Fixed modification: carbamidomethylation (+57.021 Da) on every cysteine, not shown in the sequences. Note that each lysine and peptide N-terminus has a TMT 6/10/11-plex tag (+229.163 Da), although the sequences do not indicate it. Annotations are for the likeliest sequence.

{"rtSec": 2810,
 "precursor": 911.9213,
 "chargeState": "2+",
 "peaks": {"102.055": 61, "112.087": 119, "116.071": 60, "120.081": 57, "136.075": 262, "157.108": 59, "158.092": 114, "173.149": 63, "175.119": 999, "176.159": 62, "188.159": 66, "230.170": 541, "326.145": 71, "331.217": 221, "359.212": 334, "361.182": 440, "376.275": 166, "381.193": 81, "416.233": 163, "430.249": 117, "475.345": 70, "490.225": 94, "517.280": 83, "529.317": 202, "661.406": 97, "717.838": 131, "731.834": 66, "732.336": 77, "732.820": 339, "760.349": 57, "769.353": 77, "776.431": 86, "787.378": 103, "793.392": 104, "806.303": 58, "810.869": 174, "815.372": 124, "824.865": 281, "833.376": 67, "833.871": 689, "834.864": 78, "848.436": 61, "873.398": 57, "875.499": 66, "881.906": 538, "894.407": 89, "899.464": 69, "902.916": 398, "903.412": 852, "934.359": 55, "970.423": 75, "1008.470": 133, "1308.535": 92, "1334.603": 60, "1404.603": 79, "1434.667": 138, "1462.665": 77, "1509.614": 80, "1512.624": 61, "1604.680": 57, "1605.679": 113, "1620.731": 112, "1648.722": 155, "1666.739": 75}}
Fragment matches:
m/z 175.119: y1 +R
m/z 361.182: y3 +GE
m/z 490.225: y4 +E
m/z 1008.470: y8
m/z 732.820: y12++
m/z 359.212: b1 +E
m/z 430.249: b2 +A
m/z 517.280: b3 +S
m/z 815.372: b5 +FE[Cation:Na]
m/z 1462.665: b10
m/z 1648.722: b12 +GE
m/z 157.108: y1-H2O
m/z 158.092: y1-NH3
m/z 331.217: a1
m/z 787.378: a5
m/z 1434.667: a10
m/z 1620.731: a12
m/z 902.916: parent-H2O++
m/z 903.412: parent-NH3++
m/z 102.055: E immonium
m/z 112.087: R-NH3 immonium
m/z 120.081: F immonium
m/z 136.075: Y immonium
m/z 230.170: cleaved tag
Ranked matches:
#1 EASFEYLQNEGER plus a sodium ion in place of a proton (+21.982 Da), site not determined [0.90]

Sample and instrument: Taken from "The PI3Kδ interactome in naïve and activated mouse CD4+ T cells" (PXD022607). The analysed material came from Mus musculus. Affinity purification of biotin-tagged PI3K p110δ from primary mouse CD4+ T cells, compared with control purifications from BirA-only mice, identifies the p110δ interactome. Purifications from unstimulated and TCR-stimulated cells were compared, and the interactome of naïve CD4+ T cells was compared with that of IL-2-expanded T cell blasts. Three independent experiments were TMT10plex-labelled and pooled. Recorded for this sample: material: CD4+ T cell blasts; extract: streptavidin affinity purification; mixed: p110δ-AviTag vs control pull-down, unstimulated vs TCR-stimulated. Proteolysis was carried out with trypsin. The measurements used Q Exactive Plus as the mass spectrometer and HCD for fragmentation.